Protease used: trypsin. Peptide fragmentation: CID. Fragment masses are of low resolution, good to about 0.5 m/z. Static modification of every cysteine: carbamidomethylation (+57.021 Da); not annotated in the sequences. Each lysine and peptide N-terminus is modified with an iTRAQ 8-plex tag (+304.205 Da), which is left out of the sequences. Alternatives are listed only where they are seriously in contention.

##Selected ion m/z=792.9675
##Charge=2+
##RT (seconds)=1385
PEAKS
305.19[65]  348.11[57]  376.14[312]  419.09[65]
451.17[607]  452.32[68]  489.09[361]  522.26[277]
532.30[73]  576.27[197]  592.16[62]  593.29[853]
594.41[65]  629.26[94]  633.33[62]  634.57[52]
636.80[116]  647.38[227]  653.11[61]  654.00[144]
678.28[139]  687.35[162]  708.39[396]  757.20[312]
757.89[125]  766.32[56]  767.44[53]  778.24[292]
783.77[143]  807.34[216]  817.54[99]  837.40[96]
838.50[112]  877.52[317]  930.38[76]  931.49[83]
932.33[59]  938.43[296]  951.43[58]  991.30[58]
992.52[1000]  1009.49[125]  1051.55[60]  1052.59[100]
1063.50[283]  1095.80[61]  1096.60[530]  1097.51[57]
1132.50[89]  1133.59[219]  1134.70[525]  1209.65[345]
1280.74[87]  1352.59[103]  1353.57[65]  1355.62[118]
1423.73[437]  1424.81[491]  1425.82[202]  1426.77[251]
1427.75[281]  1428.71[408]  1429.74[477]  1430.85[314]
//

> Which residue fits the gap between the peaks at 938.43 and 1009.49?
The gap equals 71.06 and corresponds to alanine (A), which has a residue mass of 71.04.

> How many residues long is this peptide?
10 amino acid residues.

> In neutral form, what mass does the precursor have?
The calculation (m/z − 1.00728) × 2 returns 1583.920 Da.

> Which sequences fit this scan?
AISAMVDAAK - very strong, 99%

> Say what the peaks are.
348.11: a1 | 376.14: b1 | 451.17: y1 | 452.32: y1 iso1 | 489.09: b2 | 522.26: y2 | 576.27: b3 | 593.29: y3 | 594.41: y3 iso1 | 629.26: b4-18 | 647.38: b4 | 708.39: y4 | 778.24: b5 | 783.77: p-18(2+) | 807.34: y5 | 877.52: b6 | 938.43: y6 | 991.30: y7-18 | 992.52: b7 | 1009.49: y7 | 1063.50: b8 | 1096.60: y8 | 1097.51: y8 iso1 | 1134.70: b9 | 1209.65: y9

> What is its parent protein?
Elongation factor 3A (YEF3, P16521), residues 152 to 161.

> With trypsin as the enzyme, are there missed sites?
Zero.

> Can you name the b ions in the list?
b1, b2, b3, b4, b5, b6, b7, b8 and b9.